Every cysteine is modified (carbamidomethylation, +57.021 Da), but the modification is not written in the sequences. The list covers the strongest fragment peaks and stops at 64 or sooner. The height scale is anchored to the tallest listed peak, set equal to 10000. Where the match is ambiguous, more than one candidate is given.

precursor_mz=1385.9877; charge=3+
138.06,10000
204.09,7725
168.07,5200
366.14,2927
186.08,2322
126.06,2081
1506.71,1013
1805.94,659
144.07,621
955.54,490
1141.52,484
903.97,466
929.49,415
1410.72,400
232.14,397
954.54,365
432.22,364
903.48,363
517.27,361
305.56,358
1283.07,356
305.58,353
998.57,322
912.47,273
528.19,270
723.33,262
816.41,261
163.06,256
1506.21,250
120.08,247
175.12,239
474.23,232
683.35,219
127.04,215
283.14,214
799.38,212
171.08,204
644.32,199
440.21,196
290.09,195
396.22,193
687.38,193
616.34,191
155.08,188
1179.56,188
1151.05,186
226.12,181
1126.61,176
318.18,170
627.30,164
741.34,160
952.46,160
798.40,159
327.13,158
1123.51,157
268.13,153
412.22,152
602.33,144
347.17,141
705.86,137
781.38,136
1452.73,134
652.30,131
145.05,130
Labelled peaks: none made
Candidates: none found
Neutral mass: 4154.941 Da

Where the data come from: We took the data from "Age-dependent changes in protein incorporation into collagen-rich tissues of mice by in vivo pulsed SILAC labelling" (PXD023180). Species: Mus musculus. Sample conditions: treatment: pulsed SILAC heavy lysine diet. For digestion, trypsin was used. The fragments were produced by HCD.